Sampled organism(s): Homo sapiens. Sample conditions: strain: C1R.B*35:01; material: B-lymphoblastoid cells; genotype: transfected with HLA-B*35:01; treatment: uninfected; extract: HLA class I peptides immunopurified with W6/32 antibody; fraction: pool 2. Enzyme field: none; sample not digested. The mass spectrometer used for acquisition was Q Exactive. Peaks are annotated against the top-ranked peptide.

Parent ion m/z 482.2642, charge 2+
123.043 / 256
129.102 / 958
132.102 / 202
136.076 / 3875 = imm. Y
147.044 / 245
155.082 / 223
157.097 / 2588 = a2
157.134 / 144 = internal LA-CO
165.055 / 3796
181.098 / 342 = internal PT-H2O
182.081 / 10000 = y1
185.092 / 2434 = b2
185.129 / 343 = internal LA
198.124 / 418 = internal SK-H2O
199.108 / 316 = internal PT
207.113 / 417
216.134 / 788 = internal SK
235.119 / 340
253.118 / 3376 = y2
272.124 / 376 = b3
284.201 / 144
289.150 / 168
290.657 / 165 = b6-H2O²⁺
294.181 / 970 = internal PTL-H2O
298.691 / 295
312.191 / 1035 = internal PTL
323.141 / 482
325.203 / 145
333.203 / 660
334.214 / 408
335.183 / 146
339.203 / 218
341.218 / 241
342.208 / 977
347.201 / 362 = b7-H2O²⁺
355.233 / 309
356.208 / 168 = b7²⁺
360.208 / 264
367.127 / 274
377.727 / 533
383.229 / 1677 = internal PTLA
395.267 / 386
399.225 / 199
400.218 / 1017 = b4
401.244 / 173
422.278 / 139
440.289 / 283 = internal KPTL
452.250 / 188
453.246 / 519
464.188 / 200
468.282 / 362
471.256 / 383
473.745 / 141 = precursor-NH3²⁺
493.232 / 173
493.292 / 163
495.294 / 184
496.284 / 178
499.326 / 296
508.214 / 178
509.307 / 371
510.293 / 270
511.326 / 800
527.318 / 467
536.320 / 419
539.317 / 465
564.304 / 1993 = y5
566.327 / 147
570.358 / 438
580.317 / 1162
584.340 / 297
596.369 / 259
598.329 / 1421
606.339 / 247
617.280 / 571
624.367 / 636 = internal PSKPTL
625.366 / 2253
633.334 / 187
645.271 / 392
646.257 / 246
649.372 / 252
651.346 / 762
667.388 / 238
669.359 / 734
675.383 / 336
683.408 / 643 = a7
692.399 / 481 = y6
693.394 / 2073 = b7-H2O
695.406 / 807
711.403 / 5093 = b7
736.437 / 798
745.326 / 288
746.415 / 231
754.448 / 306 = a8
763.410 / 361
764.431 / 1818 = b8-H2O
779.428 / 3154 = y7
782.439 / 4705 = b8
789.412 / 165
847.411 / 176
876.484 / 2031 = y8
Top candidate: SPSKPTLAY 99%
PTMs: none | Molecular formula: C44H70N10O14 | Calculated mass: 962.5073 Da | Matched intensity: 63% | Backbone bonds with an ion: 6 of 8 | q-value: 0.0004